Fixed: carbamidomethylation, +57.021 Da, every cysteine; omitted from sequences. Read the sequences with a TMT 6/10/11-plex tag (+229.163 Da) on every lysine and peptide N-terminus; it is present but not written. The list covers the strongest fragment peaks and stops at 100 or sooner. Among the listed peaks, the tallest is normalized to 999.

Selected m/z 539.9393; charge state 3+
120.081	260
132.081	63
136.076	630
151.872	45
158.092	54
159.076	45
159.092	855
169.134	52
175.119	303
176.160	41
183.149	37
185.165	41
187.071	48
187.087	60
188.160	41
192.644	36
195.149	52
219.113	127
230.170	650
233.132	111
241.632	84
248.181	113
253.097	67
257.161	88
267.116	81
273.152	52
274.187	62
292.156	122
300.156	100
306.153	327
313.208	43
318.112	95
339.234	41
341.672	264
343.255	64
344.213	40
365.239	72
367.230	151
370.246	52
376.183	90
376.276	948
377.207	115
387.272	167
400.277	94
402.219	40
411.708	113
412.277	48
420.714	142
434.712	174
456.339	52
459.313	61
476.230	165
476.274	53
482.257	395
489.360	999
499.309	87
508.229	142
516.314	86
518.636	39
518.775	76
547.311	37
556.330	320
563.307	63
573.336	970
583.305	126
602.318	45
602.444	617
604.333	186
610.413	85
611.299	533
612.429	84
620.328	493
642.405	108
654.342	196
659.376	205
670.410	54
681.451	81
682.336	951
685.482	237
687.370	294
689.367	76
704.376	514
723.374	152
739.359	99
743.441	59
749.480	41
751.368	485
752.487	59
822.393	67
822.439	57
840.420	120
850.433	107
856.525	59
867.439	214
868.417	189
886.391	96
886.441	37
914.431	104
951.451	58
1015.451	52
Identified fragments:
175.119 y1
274.187 y2
387.272 y3
516.314 y4
573.336 y5
704.376 y6
867.439 y7
377.207 b1
476.274 b2
563.307 b3
620.328 b4
751.368 b5
914.431 b6
158.092 y1-NH3
257.161 y2-NH3
370.246 y3-NH3
412.277 b2-CH4SO
499.309 b3-CH4SO
556.330 b4-CH4SO
602.318 b4-H2O
687.370 b5-CH4SO
850.433 b6-CH4SO
723.374 a5
886.441 a6
300.156 internal-GEL
318.112 internal-MGE
136.076 imm. Y
230.170 intact tag
Candidates, best first:
1. M[+15.9949]VSGMYMGELVR, 0.99
PTMs: oxidation on M1
Molecular formula: C66[13C]4H117N16[15N]O20S3
Calculated monoisotopic mass: 1616.7927 Da
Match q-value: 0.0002
Organism: Rattus norvegicus
Order not fixed by the main ion series: none
Probable co-eluting peptide: HDEAWM[+15.9949]ILK, 3+, precursor 539.63. Ions: y1 376.276, b2 482.257, y2 489.360, y3 602.444, b3 611.299, b4 682.336, y4 749.480, b5 868.417, b6 1015.451

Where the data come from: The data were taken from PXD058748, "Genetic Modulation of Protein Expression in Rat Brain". The sample originates from Rattus norvegicus. Experimental condition: material: whole brain. Digestion of the proteins employed trypsin. Fragmentation by HCD; spectra measured on Orbitrap Fusion.